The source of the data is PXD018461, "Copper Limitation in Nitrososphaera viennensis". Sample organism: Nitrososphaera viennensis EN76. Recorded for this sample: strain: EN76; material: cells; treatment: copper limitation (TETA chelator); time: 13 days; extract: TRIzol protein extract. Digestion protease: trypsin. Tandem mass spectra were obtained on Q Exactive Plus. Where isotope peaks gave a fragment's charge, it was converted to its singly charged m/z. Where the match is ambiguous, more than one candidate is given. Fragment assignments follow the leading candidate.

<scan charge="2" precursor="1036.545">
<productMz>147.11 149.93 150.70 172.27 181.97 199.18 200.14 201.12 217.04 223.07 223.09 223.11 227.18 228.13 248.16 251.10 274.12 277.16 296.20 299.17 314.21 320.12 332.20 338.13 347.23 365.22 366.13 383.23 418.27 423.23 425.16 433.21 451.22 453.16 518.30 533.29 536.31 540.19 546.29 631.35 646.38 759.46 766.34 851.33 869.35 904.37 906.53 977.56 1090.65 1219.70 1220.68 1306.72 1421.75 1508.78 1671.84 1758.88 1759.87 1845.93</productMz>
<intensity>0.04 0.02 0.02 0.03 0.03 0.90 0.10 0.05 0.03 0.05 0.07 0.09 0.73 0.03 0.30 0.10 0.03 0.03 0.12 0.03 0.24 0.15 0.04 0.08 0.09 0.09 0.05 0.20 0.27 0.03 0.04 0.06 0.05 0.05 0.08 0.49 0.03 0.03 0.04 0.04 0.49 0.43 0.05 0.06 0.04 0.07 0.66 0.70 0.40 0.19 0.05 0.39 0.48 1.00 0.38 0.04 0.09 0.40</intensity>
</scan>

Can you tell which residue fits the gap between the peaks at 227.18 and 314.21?
The difference is 87.03, which corresponds to serine (S), residue mass 87.03.

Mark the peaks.
mz,ion
147.11,y1
199.18,a2
201.12,internal LS
223.11,internal SY-CO
227.18,b2
248.16,y2
251.10,internal SY
296.20,b3-H2O
314.21,b3
320.12,internal SSY-H2O
332.20,internal LAF
338.13,internal SSY
347.23,y3
366.13,internal YSD
383.23,b4-H2O
418.27,y4
425.16,internal SSYS
451.22,internal LSSY
453.16,internal SYSD
533.29,y5
546.29,b5-H2O
646.38,y6
759.46,y7
906.53,y8
977.56,y9
1090.65,y10
1219.70,y11
1306.72,y12
1421.75,y13
1508.78,y14
1671.84,y15
1758.88,y16

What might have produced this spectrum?
LLSSYSDSELAFLLDAVTK (confidence 0.99)

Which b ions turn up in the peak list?
b2 and b3.

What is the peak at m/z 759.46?
Assignment for m/z 759.46: y7, i.e. the last 7 residues (LLDAVTK), charge 1+.